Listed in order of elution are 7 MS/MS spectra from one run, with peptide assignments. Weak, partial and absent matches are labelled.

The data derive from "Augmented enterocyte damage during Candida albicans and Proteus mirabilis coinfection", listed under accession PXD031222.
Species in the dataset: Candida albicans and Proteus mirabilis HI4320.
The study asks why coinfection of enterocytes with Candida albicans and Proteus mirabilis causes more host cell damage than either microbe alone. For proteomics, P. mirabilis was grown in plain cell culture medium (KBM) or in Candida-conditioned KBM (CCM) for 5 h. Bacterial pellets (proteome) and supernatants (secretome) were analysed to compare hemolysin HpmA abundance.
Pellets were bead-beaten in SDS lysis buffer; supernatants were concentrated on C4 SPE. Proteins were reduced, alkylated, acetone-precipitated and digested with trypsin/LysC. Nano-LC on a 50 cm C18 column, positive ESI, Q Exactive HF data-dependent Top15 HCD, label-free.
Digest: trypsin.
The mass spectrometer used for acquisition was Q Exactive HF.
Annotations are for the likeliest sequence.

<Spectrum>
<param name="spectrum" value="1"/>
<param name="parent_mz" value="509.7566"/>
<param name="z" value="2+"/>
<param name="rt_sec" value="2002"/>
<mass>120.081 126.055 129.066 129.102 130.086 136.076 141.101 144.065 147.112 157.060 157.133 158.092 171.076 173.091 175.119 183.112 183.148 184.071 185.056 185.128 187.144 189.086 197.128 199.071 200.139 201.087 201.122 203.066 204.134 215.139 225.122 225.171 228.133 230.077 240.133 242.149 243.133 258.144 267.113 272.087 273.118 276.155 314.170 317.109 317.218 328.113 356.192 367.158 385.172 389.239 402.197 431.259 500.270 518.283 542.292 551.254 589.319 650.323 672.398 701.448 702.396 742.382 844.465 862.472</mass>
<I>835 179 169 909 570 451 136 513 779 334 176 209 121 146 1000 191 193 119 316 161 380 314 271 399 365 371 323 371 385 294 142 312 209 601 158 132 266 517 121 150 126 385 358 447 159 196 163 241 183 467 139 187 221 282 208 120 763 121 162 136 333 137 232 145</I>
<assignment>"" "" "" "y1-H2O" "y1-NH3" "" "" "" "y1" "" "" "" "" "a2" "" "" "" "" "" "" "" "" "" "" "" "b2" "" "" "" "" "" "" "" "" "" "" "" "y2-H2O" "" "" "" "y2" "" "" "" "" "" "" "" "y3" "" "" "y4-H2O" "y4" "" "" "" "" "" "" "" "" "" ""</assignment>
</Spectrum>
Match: EANSVELEK
Reliability: 0.85
Other candidates: none found
Backbone bonds with an ion: 5 of 8
Species: Candida albicans
Residues whose order the peaks leave open: E1-A2, N3-V5
Further peaks fit a co-eluting peptide: RLVVGGFDR/2 at m/z 509.79, with y1 175.119, y5 551.254, y6 650.323, b8 844.465, y8 862.472

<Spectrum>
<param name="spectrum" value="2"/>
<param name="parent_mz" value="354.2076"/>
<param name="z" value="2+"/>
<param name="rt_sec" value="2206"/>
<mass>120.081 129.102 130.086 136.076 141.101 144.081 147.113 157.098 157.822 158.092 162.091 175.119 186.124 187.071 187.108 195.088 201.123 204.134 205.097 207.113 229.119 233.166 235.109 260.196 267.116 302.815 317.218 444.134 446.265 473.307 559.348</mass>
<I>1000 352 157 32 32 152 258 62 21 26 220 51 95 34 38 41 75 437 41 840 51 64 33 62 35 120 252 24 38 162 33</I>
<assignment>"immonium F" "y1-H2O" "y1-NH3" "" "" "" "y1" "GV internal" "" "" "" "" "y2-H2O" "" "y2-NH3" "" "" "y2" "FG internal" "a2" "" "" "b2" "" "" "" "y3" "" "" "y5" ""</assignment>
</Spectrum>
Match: SFGVLGK
Reliability: 0.60
Other candidates: none found

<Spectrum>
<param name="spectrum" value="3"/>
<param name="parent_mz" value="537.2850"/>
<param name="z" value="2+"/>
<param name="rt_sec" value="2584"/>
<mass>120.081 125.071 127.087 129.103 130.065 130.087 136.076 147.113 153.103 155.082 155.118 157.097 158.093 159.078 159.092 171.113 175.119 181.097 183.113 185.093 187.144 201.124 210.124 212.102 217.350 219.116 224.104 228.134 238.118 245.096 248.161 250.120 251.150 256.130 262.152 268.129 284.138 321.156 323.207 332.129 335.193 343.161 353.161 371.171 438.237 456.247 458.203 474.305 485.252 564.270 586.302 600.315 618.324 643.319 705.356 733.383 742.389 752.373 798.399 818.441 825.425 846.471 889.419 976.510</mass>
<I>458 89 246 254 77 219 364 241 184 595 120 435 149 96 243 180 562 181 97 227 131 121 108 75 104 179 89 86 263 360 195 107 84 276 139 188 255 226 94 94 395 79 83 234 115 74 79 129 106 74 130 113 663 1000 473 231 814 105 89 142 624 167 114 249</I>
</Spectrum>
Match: none found
Part of the spectrum fits: SPM[Oxidation]VGTFYR/2 at m/z 537.26, with y1 175.119, b2 185.093, b3 332.129, y3 485.252, y4 586.302, y5 643.319, y6 742.389, y7 889.419

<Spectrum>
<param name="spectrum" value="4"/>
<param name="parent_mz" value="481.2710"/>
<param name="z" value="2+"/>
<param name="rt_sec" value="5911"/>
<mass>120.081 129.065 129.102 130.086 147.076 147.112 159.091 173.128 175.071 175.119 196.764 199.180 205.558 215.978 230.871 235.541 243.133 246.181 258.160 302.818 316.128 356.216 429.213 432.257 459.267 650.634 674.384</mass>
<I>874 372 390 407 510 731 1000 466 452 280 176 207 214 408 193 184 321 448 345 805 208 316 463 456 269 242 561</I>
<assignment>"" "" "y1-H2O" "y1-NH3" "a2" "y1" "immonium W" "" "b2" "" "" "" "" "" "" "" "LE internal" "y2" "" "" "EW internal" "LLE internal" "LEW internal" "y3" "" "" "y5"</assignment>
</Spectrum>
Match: SSLLEWVK
Reliability: 0.90
Other candidates: none found
Backbone bonds with an ion: 5 of 7
Species: Proteus mirabilis
Residues whose order the peaks leave open: L4-E5

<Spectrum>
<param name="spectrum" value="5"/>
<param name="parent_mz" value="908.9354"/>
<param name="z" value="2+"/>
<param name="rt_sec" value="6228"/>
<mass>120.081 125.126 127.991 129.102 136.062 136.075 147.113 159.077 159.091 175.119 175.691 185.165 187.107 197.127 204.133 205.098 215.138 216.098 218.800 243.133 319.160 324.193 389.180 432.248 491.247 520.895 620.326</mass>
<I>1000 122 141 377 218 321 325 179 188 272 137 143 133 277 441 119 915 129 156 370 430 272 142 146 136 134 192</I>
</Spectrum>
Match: none found

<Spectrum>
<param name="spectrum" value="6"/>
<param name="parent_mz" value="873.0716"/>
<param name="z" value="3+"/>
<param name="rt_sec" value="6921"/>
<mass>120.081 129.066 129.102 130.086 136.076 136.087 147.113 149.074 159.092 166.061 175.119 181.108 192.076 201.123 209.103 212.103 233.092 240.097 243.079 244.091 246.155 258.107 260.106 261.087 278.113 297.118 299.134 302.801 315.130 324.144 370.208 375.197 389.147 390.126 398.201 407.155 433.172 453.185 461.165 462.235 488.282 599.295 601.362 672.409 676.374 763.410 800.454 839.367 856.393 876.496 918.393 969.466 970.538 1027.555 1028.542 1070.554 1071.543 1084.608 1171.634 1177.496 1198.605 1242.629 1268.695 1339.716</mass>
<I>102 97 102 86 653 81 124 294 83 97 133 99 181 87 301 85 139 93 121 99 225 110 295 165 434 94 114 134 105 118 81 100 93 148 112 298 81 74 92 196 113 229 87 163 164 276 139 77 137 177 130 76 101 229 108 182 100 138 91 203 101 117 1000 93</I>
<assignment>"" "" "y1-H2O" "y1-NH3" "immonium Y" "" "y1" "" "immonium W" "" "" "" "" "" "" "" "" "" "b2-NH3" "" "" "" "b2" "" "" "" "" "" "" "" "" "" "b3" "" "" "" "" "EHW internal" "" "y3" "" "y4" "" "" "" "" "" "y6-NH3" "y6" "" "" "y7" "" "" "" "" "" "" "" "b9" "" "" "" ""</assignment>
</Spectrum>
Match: MQEQYRPEDIEQTIQEHWEK
Reliability: 0.90
Other candidates: none found
Backbone bonds with an ion: 8 of 19
Species: Proteus mirabilis
Residues whose order the peaks leave open: M1-Q2, Q4-D9, I10-T13, Q15-E16, W18-E19
Further peaks fit a co-eluting peptide: YNEAPSNVAQAIIEAR/2 at m/z 873.44, with y1 175.119, y2 246.155, b2 278.113, y3 375.197, b3 407.155, y4 488.282, y5 601.362, y10 1084.608, y12 1268.695

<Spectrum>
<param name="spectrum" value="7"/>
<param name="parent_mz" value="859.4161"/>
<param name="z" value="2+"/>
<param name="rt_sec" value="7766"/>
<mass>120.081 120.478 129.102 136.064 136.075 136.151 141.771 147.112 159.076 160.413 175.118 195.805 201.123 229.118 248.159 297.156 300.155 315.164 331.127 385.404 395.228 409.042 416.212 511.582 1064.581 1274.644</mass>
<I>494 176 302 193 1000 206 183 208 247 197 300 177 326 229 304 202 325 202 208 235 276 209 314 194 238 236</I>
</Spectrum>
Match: no reliable match